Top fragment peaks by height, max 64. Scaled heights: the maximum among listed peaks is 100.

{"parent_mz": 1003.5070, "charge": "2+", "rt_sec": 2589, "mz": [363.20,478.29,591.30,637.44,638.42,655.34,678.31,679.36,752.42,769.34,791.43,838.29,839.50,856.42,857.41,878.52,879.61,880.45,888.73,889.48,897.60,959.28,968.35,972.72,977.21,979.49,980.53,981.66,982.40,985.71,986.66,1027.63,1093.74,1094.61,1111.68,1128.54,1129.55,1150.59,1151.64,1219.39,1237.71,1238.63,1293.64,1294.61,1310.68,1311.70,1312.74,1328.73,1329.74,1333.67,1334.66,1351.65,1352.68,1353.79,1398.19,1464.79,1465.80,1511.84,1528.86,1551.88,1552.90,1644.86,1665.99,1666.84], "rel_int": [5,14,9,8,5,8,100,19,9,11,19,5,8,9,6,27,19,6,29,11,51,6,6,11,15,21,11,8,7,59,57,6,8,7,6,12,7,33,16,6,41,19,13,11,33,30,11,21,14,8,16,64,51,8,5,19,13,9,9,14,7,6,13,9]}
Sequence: LVQNSINSGNTSISLDESK, probability 99%
PTMs: none | Molecular formula: C82H140N24O34 | Explained intensity: 74% | Backbone bonds with an ion: 15 of 18 | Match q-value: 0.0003 | Source protein: L,D-TPase catalytic domain-containing protein (CD630_29630, Q184F4) | Residues: 187-205 | Taxon: Clostridioides difficile | Precursor neutral mass: 2004.999 Da | Residues whose order the peaks leave open: L1-V2, E17-K19
Fragment annotation: y3 (363.20), y4 (478.29), y5 (591.30), b6-H2O (637.44), b6 (655.34), y6 (678.31), y6 13C (679.36), b7-NH3 (752.42), b7 (769.34), y7 (791.43), b8-NH3 (839.50), b8 (856.42), b8 13C (857.41), y8 (878.52), y8 13C (879.61), y17^2 (897.60), y9 (979.49), y9 13C (980.53), b10 (1027.63), y10 (1093.74), b11-NH3 (1111.68), b11 (1128.54), b11 13C (1129.55), y11 (1150.59), y11 13C (1151.64), y12 (1237.71), y12 13C (1238.63), b13-H2O (1310.68), b13-H2O 13C (1311.70), b13 (1328.73), b13 13C (1329.74), y13-H2O (1333.67), y13-NH3 (1334.66), y13 (1351.65), y13 13C (1352.68), y14 (1464.79), y14 13C (1465.80), b15-NH3 (1511.84), b15 (1528.86), y15 (1551.88), y15 13C (1552.90), y16 (1665.99), y16 13C (1666.84)

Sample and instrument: Species of origin: Clostridioides difficile 630. The sample: strain: 630Δerm; material: cells; extract: cytosolic protein fraction; medium: brain heart infusion (BHI) complex medium; time: late exponential phase; internal standard: 15N-labelled cells grown on 15N-CDCM. Digestion enzyme: trypsin. Acquisition details: instrument LTQ Orbitrap Velos, fragmentation CID. The fragment scans are low resolution (about ±0.5 m/z).